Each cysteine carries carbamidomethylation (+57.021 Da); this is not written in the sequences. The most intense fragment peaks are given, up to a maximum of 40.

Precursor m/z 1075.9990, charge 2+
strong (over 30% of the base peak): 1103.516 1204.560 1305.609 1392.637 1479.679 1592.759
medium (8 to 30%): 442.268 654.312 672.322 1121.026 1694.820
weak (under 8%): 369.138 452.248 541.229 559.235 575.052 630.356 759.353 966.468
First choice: unknown
Measured neutral mass: 2149.983 Da

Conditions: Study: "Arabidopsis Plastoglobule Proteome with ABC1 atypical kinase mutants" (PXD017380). Sample from Arabidopsis thaliana. The sample: strain: Col-0; time: 2.5 weeks growth; medium: soil, 16 hour photoperiod. Digestion was done with trypsin. Mass spectrometer used: Q Exactive.